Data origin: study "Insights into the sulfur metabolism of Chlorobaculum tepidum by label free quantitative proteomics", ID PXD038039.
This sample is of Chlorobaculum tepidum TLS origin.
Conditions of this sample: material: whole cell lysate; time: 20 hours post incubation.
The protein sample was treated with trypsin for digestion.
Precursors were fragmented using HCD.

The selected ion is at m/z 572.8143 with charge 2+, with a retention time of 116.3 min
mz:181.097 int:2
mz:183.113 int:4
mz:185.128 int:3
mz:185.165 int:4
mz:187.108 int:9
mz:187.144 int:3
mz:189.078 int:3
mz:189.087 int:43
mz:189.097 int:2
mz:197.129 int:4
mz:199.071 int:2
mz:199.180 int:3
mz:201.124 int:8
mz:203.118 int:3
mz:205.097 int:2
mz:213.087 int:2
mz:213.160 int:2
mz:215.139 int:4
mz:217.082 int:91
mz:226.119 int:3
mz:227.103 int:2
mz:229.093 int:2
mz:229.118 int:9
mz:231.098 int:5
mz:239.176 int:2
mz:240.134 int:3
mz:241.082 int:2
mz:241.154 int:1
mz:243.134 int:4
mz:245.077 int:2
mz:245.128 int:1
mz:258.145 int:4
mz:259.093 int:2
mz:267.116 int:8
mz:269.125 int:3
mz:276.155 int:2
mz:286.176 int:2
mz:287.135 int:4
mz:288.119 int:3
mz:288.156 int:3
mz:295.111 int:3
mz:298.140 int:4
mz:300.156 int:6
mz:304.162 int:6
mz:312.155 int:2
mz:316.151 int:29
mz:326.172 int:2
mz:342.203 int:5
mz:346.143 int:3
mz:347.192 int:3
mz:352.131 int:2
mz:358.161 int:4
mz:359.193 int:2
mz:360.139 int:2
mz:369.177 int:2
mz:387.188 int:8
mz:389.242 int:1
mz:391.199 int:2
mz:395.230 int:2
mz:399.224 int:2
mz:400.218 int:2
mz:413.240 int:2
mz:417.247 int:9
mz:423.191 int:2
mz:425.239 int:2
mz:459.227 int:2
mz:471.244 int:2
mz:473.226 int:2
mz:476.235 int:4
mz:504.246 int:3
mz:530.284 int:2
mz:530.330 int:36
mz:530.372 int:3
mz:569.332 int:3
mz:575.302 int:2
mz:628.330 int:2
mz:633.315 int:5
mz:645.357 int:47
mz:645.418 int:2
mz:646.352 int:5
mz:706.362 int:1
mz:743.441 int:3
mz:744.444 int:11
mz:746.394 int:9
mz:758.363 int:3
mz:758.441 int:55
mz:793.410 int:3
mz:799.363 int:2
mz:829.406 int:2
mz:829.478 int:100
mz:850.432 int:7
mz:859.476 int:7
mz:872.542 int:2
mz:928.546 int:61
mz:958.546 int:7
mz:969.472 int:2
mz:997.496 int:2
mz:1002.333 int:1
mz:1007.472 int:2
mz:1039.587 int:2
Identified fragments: 304.162 y2 +ER, 417.247 y3 +I, 530.330 y4 +L, 645.357 y5 +D, 758.441 y6 +L, 829.478 y7 +A, 928.546 y8 +V, 217.082 b2 +SE, 316.151 b3 +V, 387.188 b4 +A, 287.135 y2-NH3, 400.218 y3-NH3, 628.330 y5-NH3, 1039.587 y9-H2O, 199.071 b2-H2O, 298.140 b3-H2O, 369.177 b4-H2O, 189.087 a2, 288.156 a3, 359.193 a4, 185.128 int AL, 201.124 int EV-CO, 215.139 int IE-CO, 229.118 int EV, 243.134 int IE, 300.156 int EVA, 342.203 int LDL, 399.224 int VALD, 413.240 int EVAL, 471.244 int DLIE
Top hit: SEVALDLIER (99%)
Mods: none | Formula: C49H85N13O18 | Monoisotopic mass: 1143.6136 Da | Precursor mass error: +0.4 ppm | Matched intensity: 72% | Bond coverage: 7 of 9 | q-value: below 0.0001 | Protein: HPr kinase/phosphorylase (hprK, Q8KBZ7) | Residues: 175-184 | Protein's organism: Chlorobaculum tepidum